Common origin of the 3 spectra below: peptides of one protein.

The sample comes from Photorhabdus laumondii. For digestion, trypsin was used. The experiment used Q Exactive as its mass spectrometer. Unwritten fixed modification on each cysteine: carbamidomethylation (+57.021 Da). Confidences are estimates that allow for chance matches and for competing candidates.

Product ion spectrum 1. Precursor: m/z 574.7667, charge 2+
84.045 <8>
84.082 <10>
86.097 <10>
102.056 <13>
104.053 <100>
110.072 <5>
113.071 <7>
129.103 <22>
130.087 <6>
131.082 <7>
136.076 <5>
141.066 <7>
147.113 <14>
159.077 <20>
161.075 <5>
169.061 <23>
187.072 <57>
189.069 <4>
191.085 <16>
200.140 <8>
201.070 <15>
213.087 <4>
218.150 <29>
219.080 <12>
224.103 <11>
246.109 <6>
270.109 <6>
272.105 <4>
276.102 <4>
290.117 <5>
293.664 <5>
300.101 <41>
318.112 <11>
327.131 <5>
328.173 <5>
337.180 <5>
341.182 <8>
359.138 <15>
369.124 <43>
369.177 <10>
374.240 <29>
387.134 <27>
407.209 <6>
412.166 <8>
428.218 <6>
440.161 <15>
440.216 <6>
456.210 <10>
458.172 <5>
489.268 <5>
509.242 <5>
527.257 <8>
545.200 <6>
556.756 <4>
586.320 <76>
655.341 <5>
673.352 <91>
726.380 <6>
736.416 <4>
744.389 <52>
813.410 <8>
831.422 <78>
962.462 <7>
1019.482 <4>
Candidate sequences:
#1 EGMSASPDGVAK (secure)
Fragment annotation: immonium E-H2O (84.045), immonium K-NH3 (84.082), a1+ (102.056), immonium M (104.053), y1-H2O+ (129.103), y1-NH3+ (130.087), y1+ (147.113), a2+ (159.077), GM-CO internal (161.075), b2-H2O+ (169.061), b2+ (187.072), GM internal (189.069), MS-CO internal (191.085), y2-H2O+ (200.140), MS-H2O internal (201.070), PD internal (213.087), y2+ (218.150), MS internal (219.080), SAS internal (246.109), PDG internal (270.109), GMS internal (276.102), a3+ (290.117), y6++ (293.664), b3-H2O+ (300.101), b3+ (318.112), y7-H2O++ (328.173), y7++ (337.180), PDGV internal (369.177), y4+ (374.240), b4-H2O+ (387.134), y9-H2O++ (407.209), PDGVA internal (440.216), b5-H2O+ (458.172), y5+ (489.268), b6-H2O+ (545.200), y6+ (586.320), y7-H2O+ (655.341), y7+ (673.352), y8-H2O+ (726.380), y8+ (744.389), y9-H2O+ (813.410), y9+ (831.422), y10+ (962.462), y11+ (1019.482)

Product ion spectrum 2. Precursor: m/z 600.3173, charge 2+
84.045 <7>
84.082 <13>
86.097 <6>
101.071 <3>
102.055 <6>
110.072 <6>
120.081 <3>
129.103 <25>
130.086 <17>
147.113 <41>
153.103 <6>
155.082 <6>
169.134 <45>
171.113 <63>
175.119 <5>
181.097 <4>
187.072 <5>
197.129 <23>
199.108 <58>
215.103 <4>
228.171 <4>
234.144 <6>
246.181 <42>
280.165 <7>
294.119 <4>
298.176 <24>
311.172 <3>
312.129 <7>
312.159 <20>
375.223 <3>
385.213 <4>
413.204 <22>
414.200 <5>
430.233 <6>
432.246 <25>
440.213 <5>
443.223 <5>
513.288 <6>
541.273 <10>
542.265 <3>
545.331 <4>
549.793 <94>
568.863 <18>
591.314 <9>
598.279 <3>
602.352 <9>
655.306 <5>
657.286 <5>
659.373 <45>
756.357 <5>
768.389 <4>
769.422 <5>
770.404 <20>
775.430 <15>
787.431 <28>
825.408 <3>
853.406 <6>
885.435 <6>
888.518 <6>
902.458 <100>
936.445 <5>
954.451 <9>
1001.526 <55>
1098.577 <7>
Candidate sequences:
#1 TPVDQGGIGEVK (secure)
Fragment annotation: immonium E-H2O (84.045), immonium K-NH3 (84.082), immonium L/I (86.097), immonium Q (101.071), immonium E (102.055), y1-H2O+ (129.103), y1-NH3+ (130.086), y1+ (147.113), PV-CO internal (169.134), a2+ (171.113), b2-H2O+ (181.097), GE internal (187.072), PV internal (197.129), b2+ (199.108), VD internal (215.103), y2-H2O+ (228.171), y2+ (246.181), b3-H2O+ (280.165), b3+ (298.176), PVD internal (312.159), y3+ (375.223), y8-H2O++ (385.213), b4+ (413.204), y4+ (432.246), PVDQ internal (440.213), y9-NH3++ (443.223), y5+ (545.331), y11++ (549.793), p-H2O++ (591.314), b6+ (598.279), y6+ (602.352), b7+ (655.306), y7+ (659.373), b8+ (768.389), y8-H2O+ (769.422), y8-NH3+ (770.404), y8+ (787.431), b9+ (825.408), y9-NH3+ (885.435), y9+ (902.458), b10-H2O+ (936.445), b10+ (954.451), y10+ (1001.526), y11+ (1098.577)

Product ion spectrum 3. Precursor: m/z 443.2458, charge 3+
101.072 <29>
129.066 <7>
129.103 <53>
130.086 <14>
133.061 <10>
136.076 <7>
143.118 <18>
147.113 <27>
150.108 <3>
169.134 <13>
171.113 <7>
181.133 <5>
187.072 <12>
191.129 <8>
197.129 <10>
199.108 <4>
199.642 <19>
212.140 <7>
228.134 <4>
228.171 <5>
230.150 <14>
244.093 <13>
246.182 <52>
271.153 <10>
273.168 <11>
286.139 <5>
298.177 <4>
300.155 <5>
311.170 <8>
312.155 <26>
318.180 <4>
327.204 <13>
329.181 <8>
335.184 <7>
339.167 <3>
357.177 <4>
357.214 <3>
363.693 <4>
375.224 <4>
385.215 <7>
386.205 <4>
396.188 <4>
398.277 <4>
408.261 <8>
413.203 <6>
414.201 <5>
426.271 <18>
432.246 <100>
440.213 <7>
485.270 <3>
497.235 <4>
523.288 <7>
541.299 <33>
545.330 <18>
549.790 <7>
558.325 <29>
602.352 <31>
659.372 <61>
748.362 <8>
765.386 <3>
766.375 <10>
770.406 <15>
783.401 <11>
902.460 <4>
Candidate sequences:
#1 KTPVDQGGIGEVK (secure)
Fragment annotation: immonium Q (101.072), y1-H2O+ (129.103), y1-NH3+ (130.086), GI-CO internal (143.118), y1+ (147.113), PV-CO internal (169.134), GI internal (171.113), GE internal (187.072), PV internal (197.129), TP internal (199.108), b2-H2O+ (212.140), GGI internal (228.134), y2-H2O+ (228.171), b2+ (230.150), DQ internal (244.093), y2+ (246.182), b5++ (271.153), y5++ (273.168), GEV internal (286.139), TPV internal (298.177), IGE internal (300.155), PVD internal (312.155), b3+ (327.204), b6++ (335.184), GIGE internal (357.177), y3-H2O+ (357.214), b7++ (363.693), y3+ (375.224), y8-H2O++ (385.215), a4+ (398.277), b4-H2O+ (408.261), TPVD internal (413.203), b4+ (426.271), y4+ (432.246), PVDQ internal (440.213), PVDQG internal (497.235), b5-H2O+ (523.288), b5+ (541.299), y5+ (545.330), y11++ (549.790), y6+ (602.352), y7+ (659.372), b8-H2O+ (765.386), b8-NH3+ (766.375), y8-NH3+ (770.406), b8+ (783.401), y9+ (902.460)

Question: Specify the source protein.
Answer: Thioredoxin peroxidase (GPY51_09470, A0A6L9JIT7).

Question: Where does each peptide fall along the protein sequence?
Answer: KTPVDQGGIGEVK (87-99), TPVDQGGIGEVK (88-99), EGMSASPDGVAK (180-191).

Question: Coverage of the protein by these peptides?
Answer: 25 of 200 residues covered (12%).